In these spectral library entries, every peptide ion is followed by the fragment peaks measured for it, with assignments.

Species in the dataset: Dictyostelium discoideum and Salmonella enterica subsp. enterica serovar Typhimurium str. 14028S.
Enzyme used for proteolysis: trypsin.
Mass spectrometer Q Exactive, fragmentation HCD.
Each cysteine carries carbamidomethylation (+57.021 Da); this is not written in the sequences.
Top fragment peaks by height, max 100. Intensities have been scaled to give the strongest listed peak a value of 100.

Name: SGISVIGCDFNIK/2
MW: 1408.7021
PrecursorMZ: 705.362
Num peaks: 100
101.071 5
102.054 4
110.071 16
115.087 4
116.070 5
119.049 4
120.081 59 imm F
129.102 44 y1-H2O
130.064 5
130.085 19 y1-NH3
136.075 67
141.101 5
143.117 15 int GI-CO
145.060 9 b2
147.112 34 y1
156.076 8
158.091 4
159.091 8
159.113 17 int SV-CO
161.092 8
169.098 5
171.112 18 int GI
173.128 20 int IS-CO
175.119 17
177.102 30
178.054 5
183.112 18 int IS-H2O
183.148 15
185.165 8
187.107 23 int SV
187.144 5
189.086 20
199.107 16
199.178 13
201.122 32 int IS
204.134 6
211.145 5
212.102 5
213.087 7
213.123 5
215.138 8
217.081 8
228.134 5 int NI
229.117 6
230.113 6
230.151 5 a3
240.096 7
240.133 9 b3-H2O
243.132 7
250.117 9
258.108 19
258.143 37 b3
260.197 14 y2
261.156 5
292.129 5
294.180 4
295.139 8
309.155 5
312.190 22
313.150 26
326.171 15
327.164 59 b4-H2O
333.084 5 int GCD
335.145 4
336.117 6
345.174 21 b4
374.238 18 y3
398.236 22
399.222 6
408.221 8
416.249 6 a5
426.234 44 b5-H2O
429.236 4
444.242 16 b5
446.165 5 int IGCD
472.236 4
494.296 6
521.305 23 y4
594.194 5
636.322 5 y5
664.320 4
690.245 6
707.273 8
743.736 4
796.358 17 y6
817.403 5
853.384 100 y7
910.419 5
933.530 8
941.401 8
966.466 86 y8
1011.476 6
1020.566 14
1063.500 6
1065.527 17 y9
1098.507 17
1152.565 36 y10
1153.543 7
1211.590 8
1365.238 5
Confidence: 0.90

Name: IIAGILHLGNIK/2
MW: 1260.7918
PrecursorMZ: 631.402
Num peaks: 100
101.071 4 int AG-CO
102.055 2
110.071 10 imm H
116.070 2
120.080 11
127.050 2
129.065 2 int AG
129.102 16 y1-H2O
130.086 11 y1-NH3
131.085 2
133.085 11
136.075 12
143.117 7 int GI-CO
145.060 2
147.112 15 y1
157.133 2 int IA-CO
159.076 2
159.091 7
159.112 3
171.112 3 int GI
173.128 7
175.119 7
178.052 12
183.148 2
185.127 4 int IA
187.107 7
187.143 3
190.081 8
197.127 2
199.180 100 a2
199.198 3
200.138 2 int NI-CO
201.123 10
210.024 18
214.154 2
215.103 3
215.139 2
216.133 12
227.175 38 b2
228.133 2 int NI
229.117 4
233.127 2
234.145 3
240.094 2
242.149 16 int IAG
251.149 3 int LH
260.195 3 y2
271.106 2
298.210 2 b3
327.237 8 a4
333.170 2
341.206 3 y6++
353.172 2
355.232 21 b4
374.240 2 y3
397.745 4 y7++
413.149 2
431.260 16 y4
440.323 4 a5
454.289 3 y8++
464.292 3
468.314 3 b5
482.799 8 y9++
488.211 2
491.696 2
492.289 4
518.317 26 y10++
535.298 3
544.276 11
544.352 17 y5
574.856 12 y11++
577.374 3
578.314 3
588.357 93
603.356 3
605.371 11
614.333 2
657.363 2
662.390 3
681.400 31 y6
718.453 3 b7
734.692 2
776.434 10
794.485 31 y7
795.477 3
804.428 3
829.480 3
861.529 3
889.531 14
890.516 3
907.548 3
933.470 4
964.599 16 y9
965.585 8
1002.600 3 b10
1017.601 7
1035.424 3
1035.627 65 y10
1063.492 2
1148.693 3 y11
Confidence: 0.99

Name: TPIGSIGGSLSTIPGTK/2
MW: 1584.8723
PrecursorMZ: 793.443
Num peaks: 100
110.069 1
113.062 2
120.078 1
129.099 3
130.083 2
136.073 3
141.634 1
147.110 4
155.078 3
171.112 15 a2
173.125 2
175.116 1
183.148 10 int PI-CO
199.107 16 b2
201.120 1 int SI
211.143 5 int PI
212.100 1
212.137 2
228.131 1
230.148 3 y2-H2O
238.115 1
240.134 2 int IGS-H2O
248.158 5 y2
250.153 1
256.127 6 int PGT
258.143 3 int IGS
268.164 6 int PIG
274.137 2
284.157 1
294.180 4 b3-H2O
305.181 5 y3
312.190 11 b3
315.166 3 int GSIG
337.185 4
351.200 2 b4-H2O
355.195 3 int PIGS
366.211 2
369.211 9 b4
384.223 7 y4-H2O
402.233 100 y4
410.239 1
411.223 1
420.223 3
428.251 3 a5
438.233 9 b5-H2O
450.271 3
456.244 7 b5
467.220 2
468.279 1 int PIGSI
474.196 1
497.313 1
515.318 5 y5
523.328 3
527.282 1
533.309 2
541.335 6 a6
551.316 9 b6-H2O
569.330 4 b6
580.306 3
598.314 4
608.341 2 b7-H2O
616.360 3 y6
667.363 1
693.381 1
703.395 6 y7
724.376 2
733.915 2 y16-H2O++
742.391 1
742.916 7 y16++
752.387 2 b9-H2O
761.366 3
761.881 2
770.416 2
784.439 4 prec-H2O++
816.477 3 y8
817.494 1
837.442 3
855.457 3
865.489 2
883.497 2
903.512 2 y9
934.513 1
952.506 3 b11-H2O
960.531 7 y10
999.557 1
1017.552 29 y11
1035.544 3
1036.563 1
1053.553 3 b12-H2O
1054.578 1
1065.610 1
1130.636 7 y12
1148.651 2
1166.643 3 b13-H2O
1167.668 1
1184.670 1
1217.668 5 y13
1256.713 2
1274.689 18 y14
1387.779 5 y15
Confidence: 0.99

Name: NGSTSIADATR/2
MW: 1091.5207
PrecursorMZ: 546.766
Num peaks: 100
102.055 2
110.071 10
115.086 2
116.071 4
120.081 3
123.117 4
127.050 3
129.065 2
129.102 25
130.086 4
136.075 7
141.065 2
143.117 3
144.076 11 a2
147.112 12
155.371 2
156.076 4
157.097 13
159.076 2
171.076 4
171.112 2
172.071 23 b2
173.128 4
175.119 17 y1
178.052 7
187.143 2
196.071 2
197.127 3
199.108 2
199.180 29
200.066 2
200.101 2
200.138 2
201.123 3
202.107 100
202.121 2
204.133 2
210.025 4
215.139 3
216.135 2
224.066 4
226.118 2
227.175 7
240.095 2
241.092 12 b3-H2O
243.134 10
259.103 8 b3
266.958 7
270.108 2
276.100 4
284.184 11
286.138 3
288.203 2
297.119 2
305.136 12
324.126 4
325.113 3
342.139 8 b4-H2O
346.169 4
347.203 23 y3
370.685 4
373.205 11 int TSIA
374.210 11
394.132 8
402.209 3
412.143 4
418.064 2
431.233 2
432.202 2
443.236 56
462.228 19 y4
482.269 3
486.243 49
511.233 2
520.246 2
524.242 2
528.277 3
529.244 7
533.266 48 y5
537.272 2
549.271 2
564.263 3
601.295 2
646.349 18 y6
663.308 3
664.301 2
688.337 6
708.326 2
733.381 38 y7
735.307 2
778.338 2
799.368 3
816.396 9
834.428 35 y8
863.376 3
864.377 16
865.380 26
921.457 14 y9
978.458 10
988.459 10
Confidence: 0.99

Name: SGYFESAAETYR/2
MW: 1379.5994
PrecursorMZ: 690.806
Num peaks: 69
102.055 10 imm E
120.081 22 imm F
129.102 18
130.086 3
132.909 2
136.075 100 imm Y
136.086 3
141.101 2
143.117 4
147.112 8
155.081 2
161.093 2
169.133 9
173.092 23 int AE-CO
175.119 13 y1
178.053 4
187.143 2
200.138 2
201.086 29 int AE
201.123 3
210.025 8
213.022 2
215.139 3
216.096 2
226.080 2
227.100 3
229.117 4
233.091 2
246.181 8
249.121 4 int FE-CO
259.090 4
272.120 2
277.116 4 int FE
283.141 9
290.113 3 b3-H2O
308.123 25 b3
314.136 2
315.168 3
326.170 3
358.162 4
395.161 3
413.259 2
427.203 2
439.229 10 y3
444.219 2
455.210 7
484.256 2
517.739 2
554.281 7
565.072 2
568.270 8 y4
603.673 2
626.359 2
627.277 2
639.306 18 y5
700.382 4
710.341 16 y6
772.399 2
797.374 38 y7
864.905 2
870.945 3
874.950 2
908.407 4 y8-H2O
926.417 37 y8
958.465 4
1057.539 3
1073.486 28 y9
1187.931 2
1195.490 2
Confidence: 0.99

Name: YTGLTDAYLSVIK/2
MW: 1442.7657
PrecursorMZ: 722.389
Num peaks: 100
102.055 5
103.890 4
117.065 20
119.049 7
120.081 35
123.711 3
127.339 4
129.102 32 y1-H2O
130.086 16 y1-NH3
136.075 100 imm Y
143.117 21 int GL-CO
144.076 9
147.113 29 y1
159.075 7 int TG
169.133 6
171.112 8 int GL
173.128 6 int LS-CO
175.118 9
181.060 4
183.114 7 int LS-H2O
185.128 15
192.101 48
197.128 4
199.105 6
199.179 4
201.123 9 int LS
207.111 7 int AY-CO
212.138 7
216.097 7
219.113 4
221.126 4
223.927 3
225.124 4
227.102 7
230.077 5
230.149 81
233.130 8
235.108 6 int AY
237.122 72 a2
240.135 4
242.187 4 y2-H2O
243.133 4
247.105 19 b2-H2O
249.121 4
254.149 4 int TGL-H2O
258.144 6
260.196 17 y2
262.139 14
265.118 36 b2
272.160 6 int TGL
278.150 16
294.181 5
304.129 52 b3-H2O
306.143 8
312.154 6
322.138 9 b3
326.169 8
329.182 6
344.140 4
350.133 4 int DAY
359.263 7 y3
375.221 6
407.227 15
446.294 25 y4
451.181 4 int TDAY
480.262 6
508.272 4
528.298 12
528.790 9
556.803 5
557.299 15
559.376 6 y5
560.370 5
572.248 4
579.314 4
582.298 4
609.319 9
619.265 5
630.360 4
633.279 7 b6-H2O
680.357 13
681.349 4
707.290 7
713.293 7
729.406 9
730.408 18
733.353 6
793.476 15 y7
828.430 6
843.465 5
908.494 22 y8
956.476 6
1009.381 4
1009.551 66 y9
1112.562 5
1122.617 6 y10
1179.659 45 y11
1180.644 22
1185.528 20
1280.686 5 y12
Confidence: 0.99